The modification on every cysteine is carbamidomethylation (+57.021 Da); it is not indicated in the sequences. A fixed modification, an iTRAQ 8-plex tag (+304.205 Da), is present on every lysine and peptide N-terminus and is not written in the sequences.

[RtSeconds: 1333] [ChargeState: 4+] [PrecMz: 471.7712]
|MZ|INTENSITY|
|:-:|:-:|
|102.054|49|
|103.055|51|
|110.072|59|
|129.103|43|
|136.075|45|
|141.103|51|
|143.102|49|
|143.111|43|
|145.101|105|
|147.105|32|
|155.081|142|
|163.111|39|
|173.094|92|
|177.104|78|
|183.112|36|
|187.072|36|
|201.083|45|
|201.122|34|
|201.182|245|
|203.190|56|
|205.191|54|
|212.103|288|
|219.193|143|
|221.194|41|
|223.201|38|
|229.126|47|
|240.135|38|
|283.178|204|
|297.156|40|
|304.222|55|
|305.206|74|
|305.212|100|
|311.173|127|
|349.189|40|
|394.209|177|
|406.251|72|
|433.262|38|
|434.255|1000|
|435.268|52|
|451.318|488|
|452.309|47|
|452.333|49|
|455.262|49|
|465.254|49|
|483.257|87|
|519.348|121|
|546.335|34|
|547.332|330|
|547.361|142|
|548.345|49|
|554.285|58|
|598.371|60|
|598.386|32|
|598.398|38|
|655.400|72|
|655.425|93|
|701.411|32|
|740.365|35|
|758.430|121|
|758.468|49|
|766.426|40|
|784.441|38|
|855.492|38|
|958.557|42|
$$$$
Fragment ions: y1 451.318 | y2 598.386 | y3 655.400 | y4 784.441 | y5 855.492 | b1 434.255 | b2 547.332 | b4 701.411 | b5 758.430 | b7 958.557 | y4-H2O 766.426 | y6-NH3^2 455.262 | a1 406.251 | a2 519.348 | internal-PG 155.081 | internal-TA 173.094 | internal-VT-H2O 183.112 | internal-EG 187.072 | internal-AE 201.083 | internal-VT 201.122 | internal-PGG 212.103 | internal-PGGV 311.173 | internal-PGGVTA 483.257 | immonium E 102.054 | cleaved tag 305.212
Suggested sequence: EIPGGVTAAEGFK [confident]
Chemical formula: C71[13C]14H138N20[15N]2O25 | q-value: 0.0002 | Neutral mass: 1883.056 Da

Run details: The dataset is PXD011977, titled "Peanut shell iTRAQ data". This sample is of Arachis hypogaea origin. Sample details: run type: fraction series; material: shell; extract: high-pH reversed-phase peptide fraction; itraq channels: mixed treatment conditions. The protease used was trypsin. Instrument used: TripleTOF 5600.